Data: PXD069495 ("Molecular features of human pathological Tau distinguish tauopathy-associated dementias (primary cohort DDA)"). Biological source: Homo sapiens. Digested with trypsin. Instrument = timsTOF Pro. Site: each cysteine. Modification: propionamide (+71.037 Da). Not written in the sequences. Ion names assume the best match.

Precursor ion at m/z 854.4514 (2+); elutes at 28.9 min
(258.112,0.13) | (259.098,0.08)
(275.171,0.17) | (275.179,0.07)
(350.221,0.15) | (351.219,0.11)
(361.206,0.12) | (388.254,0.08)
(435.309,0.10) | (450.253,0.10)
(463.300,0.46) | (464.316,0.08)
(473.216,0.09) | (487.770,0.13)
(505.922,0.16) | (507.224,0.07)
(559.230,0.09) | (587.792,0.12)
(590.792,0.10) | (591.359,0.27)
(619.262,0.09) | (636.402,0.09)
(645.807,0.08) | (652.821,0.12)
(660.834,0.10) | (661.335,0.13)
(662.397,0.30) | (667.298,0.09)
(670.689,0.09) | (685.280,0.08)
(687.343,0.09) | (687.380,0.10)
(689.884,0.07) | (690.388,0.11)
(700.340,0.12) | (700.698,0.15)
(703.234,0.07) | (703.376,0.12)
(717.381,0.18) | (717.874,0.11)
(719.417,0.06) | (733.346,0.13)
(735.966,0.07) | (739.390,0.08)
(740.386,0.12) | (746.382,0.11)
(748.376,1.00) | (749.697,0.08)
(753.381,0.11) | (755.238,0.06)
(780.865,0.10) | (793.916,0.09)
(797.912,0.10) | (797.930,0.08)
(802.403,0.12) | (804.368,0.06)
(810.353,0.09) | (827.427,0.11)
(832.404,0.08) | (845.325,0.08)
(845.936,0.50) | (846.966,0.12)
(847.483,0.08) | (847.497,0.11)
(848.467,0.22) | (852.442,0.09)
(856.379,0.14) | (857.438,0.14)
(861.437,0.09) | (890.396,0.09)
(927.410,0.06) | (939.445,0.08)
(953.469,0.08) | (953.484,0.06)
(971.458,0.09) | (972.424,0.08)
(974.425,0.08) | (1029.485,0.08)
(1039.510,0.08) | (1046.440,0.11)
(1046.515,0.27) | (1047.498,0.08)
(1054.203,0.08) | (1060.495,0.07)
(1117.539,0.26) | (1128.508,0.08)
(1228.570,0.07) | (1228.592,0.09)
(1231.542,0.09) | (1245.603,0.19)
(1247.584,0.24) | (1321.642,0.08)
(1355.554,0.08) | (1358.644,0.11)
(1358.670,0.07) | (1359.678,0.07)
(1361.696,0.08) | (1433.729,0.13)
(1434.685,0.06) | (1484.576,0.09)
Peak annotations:
y3: 275.17
y4: 388.25
y7: 687.38
y8: 861.44
y10: 1046.52
y11: 1117.54
y12: 1245.60
y13: 1358.67
y14++: 748.38
y15++: 797.91
b3: 350.22
b4: 463.30
b5: 591.36
b6: 662.40
b7: 719.42
b8: 847.48
b12++: 660.83
b13: 1433.73
b13++: 717.38
y10-NH3: 1029.49
y12-NH3: 1228.57
b11-H2O++: 587.79
a4: 435.31
precursor-NH3++: 845.94
b12++ iso1: 661.34
y13 iso1: 1359.68
Best match: IVHIQAGQCGNQIGAK
How sure: low
Alternatives: IVHLQAGQCGNQIGAK [low]
Precursor neutral mass: 1706.888 Da